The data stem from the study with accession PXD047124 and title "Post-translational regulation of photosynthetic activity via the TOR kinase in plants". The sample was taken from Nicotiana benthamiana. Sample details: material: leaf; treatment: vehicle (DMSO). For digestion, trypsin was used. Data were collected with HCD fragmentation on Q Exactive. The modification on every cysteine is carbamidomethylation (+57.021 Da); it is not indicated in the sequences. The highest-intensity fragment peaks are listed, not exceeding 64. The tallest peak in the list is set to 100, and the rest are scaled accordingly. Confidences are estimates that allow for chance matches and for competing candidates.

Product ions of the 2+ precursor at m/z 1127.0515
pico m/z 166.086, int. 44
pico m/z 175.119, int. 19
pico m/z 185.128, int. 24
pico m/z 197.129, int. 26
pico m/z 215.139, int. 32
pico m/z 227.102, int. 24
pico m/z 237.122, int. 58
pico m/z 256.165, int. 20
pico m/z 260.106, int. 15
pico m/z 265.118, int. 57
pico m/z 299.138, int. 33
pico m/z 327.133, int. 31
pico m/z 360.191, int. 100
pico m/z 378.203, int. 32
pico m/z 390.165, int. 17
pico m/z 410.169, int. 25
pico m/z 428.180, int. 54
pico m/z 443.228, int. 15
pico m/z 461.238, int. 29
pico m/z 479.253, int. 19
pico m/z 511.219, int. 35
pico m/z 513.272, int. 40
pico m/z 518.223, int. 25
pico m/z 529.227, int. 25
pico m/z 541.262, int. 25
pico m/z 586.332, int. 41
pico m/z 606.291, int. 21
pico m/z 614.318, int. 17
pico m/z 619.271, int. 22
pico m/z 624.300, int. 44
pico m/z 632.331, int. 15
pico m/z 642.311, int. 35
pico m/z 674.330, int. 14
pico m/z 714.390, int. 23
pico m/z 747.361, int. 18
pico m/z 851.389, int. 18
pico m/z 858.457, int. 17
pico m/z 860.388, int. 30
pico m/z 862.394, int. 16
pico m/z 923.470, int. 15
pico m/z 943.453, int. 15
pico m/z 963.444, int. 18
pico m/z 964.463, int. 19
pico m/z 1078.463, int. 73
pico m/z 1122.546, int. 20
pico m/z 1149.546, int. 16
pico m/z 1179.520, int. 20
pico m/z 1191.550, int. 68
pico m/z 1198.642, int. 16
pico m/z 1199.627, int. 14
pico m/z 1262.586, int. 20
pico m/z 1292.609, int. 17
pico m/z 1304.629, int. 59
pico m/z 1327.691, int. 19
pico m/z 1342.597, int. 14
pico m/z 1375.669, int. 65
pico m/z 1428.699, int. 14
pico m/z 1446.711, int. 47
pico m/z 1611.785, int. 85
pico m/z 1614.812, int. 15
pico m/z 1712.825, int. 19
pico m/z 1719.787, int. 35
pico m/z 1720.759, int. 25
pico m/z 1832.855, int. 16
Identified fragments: 360.191 = b3-H2O | 1611.785 = y14 | 237.122 = y2 | 428.180 = int(TYY) | 624.300 = b5-H2O | 166.086 = y1 | 513.272 = a4 | 642.311 = b5 | 215.139 = b2 | 378.203 = b3 | 860.388 = b14²⁺ | 197.129 = b2-H2O | 518.223 = int(PEYQ) | 529.227 = int(TYYT) | 410.169 = int(TYY-H2O) | 541.262 = b4 | 619.271 = int(PEYQT) | 256.165 = int(LAA) | 1712.825 = y15 | 964.463 = b16-H2O²⁺ | 851.389 = b14-H2O²⁺ | 747.361 = int(PEYQTK) | 390.165 = int(PEY) | 614.318 = a5 | 1832.855 = b15
Leading candidate: LTYYTPEYQTKDTDILAAF, probability 90%
Mods: none | Molecular formula: C105H153N21O34 | Monoisotopic mass: 2252.0889 Da | Error: -0.2 ppm | Intensity explained: 45% | Backbone bonds with an ion: 8 of 18 | Peptide ends: one end was not made by the enzyme | Order not shown by the fragments: L1-T2, P6-D14, L16-A17